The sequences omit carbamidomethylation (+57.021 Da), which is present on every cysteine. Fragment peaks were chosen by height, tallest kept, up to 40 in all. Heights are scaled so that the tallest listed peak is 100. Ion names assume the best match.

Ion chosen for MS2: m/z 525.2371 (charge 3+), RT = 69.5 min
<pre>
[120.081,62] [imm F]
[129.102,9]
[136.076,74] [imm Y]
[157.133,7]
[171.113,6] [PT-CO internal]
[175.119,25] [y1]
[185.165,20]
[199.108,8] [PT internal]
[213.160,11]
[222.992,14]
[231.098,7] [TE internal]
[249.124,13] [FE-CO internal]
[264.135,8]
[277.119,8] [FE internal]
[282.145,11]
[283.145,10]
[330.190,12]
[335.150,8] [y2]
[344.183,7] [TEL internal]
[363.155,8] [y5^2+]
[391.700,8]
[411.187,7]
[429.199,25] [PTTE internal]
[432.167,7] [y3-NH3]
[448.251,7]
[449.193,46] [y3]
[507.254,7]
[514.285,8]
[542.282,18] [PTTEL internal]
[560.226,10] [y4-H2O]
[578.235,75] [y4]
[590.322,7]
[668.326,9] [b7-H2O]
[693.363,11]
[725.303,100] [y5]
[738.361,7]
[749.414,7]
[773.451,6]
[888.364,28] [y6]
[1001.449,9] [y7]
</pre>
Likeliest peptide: GSPTTELYFENCR [very high, 99%]
Precursor mass error: +1.0 ppm | Explained intensity: 76% | Cleavages seen: 7 of 12 | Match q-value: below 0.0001 | Protein's organism: Mycobacterium tuberculosis | Observed mass: 1572.689 Da | Order not fixed by the main ion series: G1-E6

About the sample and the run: Sample organism: Mycobacterium tuberculosis H37Rv. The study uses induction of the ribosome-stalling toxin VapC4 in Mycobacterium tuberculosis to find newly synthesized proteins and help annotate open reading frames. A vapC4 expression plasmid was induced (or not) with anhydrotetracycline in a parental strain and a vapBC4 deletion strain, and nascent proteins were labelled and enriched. The protease here was trypsin. The mass spectrometer was Orbitrap Eclipse.